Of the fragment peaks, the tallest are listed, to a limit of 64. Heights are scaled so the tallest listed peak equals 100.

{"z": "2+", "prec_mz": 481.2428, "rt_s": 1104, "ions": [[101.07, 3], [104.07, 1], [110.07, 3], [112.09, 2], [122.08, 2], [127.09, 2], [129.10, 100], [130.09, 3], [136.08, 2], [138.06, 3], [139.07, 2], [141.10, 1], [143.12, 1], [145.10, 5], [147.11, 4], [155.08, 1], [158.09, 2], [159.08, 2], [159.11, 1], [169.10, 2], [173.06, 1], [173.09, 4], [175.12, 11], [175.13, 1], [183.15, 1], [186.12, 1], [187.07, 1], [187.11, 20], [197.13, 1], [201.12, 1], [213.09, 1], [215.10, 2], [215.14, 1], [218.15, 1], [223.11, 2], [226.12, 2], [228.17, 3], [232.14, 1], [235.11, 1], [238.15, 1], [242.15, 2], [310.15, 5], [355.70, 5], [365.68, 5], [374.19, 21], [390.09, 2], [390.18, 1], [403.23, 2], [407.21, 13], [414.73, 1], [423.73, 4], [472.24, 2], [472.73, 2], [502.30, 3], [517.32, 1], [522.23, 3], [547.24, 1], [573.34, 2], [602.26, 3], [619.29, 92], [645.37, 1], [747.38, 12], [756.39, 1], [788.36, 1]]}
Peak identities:
175.12,y1 +R
407.21,y3 +MT
522.23,y4 +D
619.29,y5 +P
310.15,y5++
747.38,y6 +K
374.19,y6++
423.73,y7++ +V
215.10,b2 +DV
158.09,y1-NH3
390.18,y3-NH3
602.26,y5-NH3
365.68,y6-NH3++
414.73,y7-H2O++
187.11,a2
472.24,prec-H2O++
472.73,prec-NH3++
213.09,int PD
228.17,int VK
112.09,imm R-NH3
Assignment: DVKPDMTR, 99%
Calculated mass: 960.4699 Da
Precursor error: +1.2 ppm
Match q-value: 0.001
Measured neutral mass: 960.471 Da
Order not shown by the fragments: M6-T7

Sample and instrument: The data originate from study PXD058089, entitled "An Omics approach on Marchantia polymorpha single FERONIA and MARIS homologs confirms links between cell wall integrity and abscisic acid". The sample is from Marchantia polymorpha. Sample conditions: run type: fraction series; material: thallus with rhizoids; pooled conditions: Tak-1, Tak-2, Mpfer-1, Mpmri-1; extract: strong cation exchange fractionation; fraction: SCX fraction 6. Digestion protease: trypsin. Fragmentation was carried out by HCD, with Q Exactive Plus as the instrument.